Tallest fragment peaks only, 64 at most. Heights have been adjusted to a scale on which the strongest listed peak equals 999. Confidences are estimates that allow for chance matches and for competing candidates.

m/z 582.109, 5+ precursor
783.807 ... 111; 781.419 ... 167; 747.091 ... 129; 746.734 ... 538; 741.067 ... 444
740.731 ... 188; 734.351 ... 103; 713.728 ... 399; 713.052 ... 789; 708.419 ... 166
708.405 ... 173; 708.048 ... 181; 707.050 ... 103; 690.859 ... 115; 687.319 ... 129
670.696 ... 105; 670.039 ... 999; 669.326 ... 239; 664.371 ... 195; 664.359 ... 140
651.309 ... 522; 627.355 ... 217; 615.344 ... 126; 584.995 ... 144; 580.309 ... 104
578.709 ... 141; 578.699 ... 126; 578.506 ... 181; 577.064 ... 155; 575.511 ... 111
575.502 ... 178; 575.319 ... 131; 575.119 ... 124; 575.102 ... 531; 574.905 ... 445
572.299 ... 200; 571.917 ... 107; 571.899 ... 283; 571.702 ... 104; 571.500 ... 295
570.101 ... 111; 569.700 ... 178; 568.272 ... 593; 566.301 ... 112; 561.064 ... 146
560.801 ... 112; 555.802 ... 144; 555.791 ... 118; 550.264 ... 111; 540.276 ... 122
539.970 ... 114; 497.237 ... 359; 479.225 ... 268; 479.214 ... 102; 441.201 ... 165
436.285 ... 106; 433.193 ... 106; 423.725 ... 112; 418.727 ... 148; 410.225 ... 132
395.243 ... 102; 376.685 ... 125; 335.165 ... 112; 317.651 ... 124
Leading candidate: [-17.0265]-QQKEATTEQQLRELFEKQKFKSAQ
Confidence in the match: 90%
Mods: cyclisation to pyroglutamate on the N-terminus | Formula: C127H204N36O42 | Share of listed intensity explained: 45% | Cleavages seen: 8 of 23 | Protein: Betaine--homocysteine S-methyltransferase 1 (Bhmt, O35490) | Species: Mus musculus | Measured neutral mass: 2905.509 Da
Annotated peaks: y(5) 580.309; y(6) 708.405; y(15)+++ 627.355; y(16)+++ 670.039; y(17)+++ 713.052; y(18)+++ 746.734; b(4) 497.237; b(5) 568.272; b(6) 669.326; b(6)++ 335.165; y(7)-NH3++ 410.225; b(4)-H2O 479.225; b(5)-H2O 550.264; b(6)-H2O 651.309; b(7)-H2O++ 376.685; b(8)-H2O++ 441.201; a(5) 540.276; precursor-H2O^5 578.506; precursor-NH3^5 578.699; precursor-H2O^5 isotope 578.709

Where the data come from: Sample origin: Mus musculus. The sample: material: liver; extract: endogenous peptide extract. Sample preparation did not include digestion with a protease. Mass spectrometer used: timsTOF HT.